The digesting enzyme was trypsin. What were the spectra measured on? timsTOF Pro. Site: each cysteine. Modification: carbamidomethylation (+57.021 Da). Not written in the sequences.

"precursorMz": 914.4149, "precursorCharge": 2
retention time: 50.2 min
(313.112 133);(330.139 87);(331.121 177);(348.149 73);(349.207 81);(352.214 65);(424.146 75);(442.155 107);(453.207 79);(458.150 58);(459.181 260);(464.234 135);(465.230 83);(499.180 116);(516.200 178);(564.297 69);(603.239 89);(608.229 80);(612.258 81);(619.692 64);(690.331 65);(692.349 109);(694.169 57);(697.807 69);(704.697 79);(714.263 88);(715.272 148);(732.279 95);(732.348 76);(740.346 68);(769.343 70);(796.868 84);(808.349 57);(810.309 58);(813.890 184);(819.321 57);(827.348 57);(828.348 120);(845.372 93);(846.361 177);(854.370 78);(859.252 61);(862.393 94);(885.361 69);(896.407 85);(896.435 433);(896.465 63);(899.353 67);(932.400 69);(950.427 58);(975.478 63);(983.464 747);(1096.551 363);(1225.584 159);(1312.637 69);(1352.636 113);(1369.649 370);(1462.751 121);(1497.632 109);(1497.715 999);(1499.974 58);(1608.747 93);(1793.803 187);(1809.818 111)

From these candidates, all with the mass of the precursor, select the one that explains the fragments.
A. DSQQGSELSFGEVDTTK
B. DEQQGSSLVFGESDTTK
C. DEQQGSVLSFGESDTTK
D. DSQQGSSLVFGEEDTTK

A fits best.

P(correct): 99%
Peak assignments: b3-H2O = 313.112, b3 = 331.121, y3 = 349.207, b4-NH3 = 442.155, b4 = 459.181, y4 = 464.234, b5-NH3 = 499.180, b5 = 516.200, b6 = 603.239, y6 = 692.349, b7-H2O = 714.263, b7 = 732.279, y7-NH3 = 732.348, y14-H2O++ = 740.346, b8-H2O = 827.348, b8-NH3 = 828.348, b8 = 845.372, y8 = 896.435, b9 = 932.400, y9 = 983.464, y10 = 1096.551, y11 = 1225.584, y12 = 1312.637, y13-NH3 = 1352.636, y13 = 1369.649, y14 = 1497.715, y15-NH3 = 1608.747